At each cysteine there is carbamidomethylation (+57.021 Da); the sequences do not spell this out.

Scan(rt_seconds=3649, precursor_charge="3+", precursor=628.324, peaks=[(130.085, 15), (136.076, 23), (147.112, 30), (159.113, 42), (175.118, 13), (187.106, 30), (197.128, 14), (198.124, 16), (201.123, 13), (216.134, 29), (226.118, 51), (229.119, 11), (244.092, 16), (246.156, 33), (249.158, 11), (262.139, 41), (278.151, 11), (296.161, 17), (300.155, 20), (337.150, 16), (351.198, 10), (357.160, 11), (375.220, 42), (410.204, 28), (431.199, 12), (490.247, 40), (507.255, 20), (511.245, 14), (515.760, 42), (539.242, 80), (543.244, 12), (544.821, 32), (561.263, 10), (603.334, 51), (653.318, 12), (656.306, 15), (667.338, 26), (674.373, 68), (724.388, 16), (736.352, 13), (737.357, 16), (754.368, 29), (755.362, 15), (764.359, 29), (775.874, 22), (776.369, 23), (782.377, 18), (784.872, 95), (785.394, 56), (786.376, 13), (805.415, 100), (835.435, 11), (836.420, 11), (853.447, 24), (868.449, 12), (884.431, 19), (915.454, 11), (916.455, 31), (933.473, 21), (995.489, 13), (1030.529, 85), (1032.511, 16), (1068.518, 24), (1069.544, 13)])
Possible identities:
#1 VSKPPTNEPQMALDLDK, 0.99
Mods: none | Matched intensity: 72% | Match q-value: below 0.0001 | Organism: Saccharomyces cerevisiae | Neutral mass: 1881.950 Da | Residues the ladder does not order: V1-S2, P5-N7
Peak assignments: 130.085 is y1-NH3, 147.112 is y1, 159.113 is a2, 187.106 is b2, 198.124 is int. PQ-CO, 201.123 is int. LD-CO, 216.134 is int. SK, 226.118 is int. PQ, 229.119 is int. LD, 244.092 is int. NE, 246.156 is b5-H2O++, 262.139 is y2, 278.151 is int. PPT-H2O, 296.161 is int. PPT, 300.155 is int. ALD, 357.160 is int. PQM, 375.220 is y3, 410.204 is int. PPTN, 490.247 is y4, 507.255 is y9-NH3++, 515.760 is y9++, 539.242 is int. PPTNE, 603.334 is y5, 656.306 is int. PQMALD, 674.373 is y6, 724.388 is b7, 736.352 is y13++, 775.874 is y14-H2O++, 776.369 is y14-NH3++, 784.872 is y14++, 805.415 is y7, 835.435 is b8-H2O, 836.420 is b8-NH3, 853.447 is b8, 915.454 is y8-H2O, 916.455 is y8-NH3, 933.473 is y8, 1030.529 is y9

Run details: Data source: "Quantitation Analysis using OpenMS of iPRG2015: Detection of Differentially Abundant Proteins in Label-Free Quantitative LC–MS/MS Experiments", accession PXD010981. In terms of species, the sample is from Saccharomyces cerevisiae. Recorded for this sample: strain: S288c (ATCC 204508); material: tryptic digest of whole cells with spiked-in protein digests; spike-in mixture: sample 1. Cleavage enzyme: trypsin. Acquisition: HCD on Q Exactive.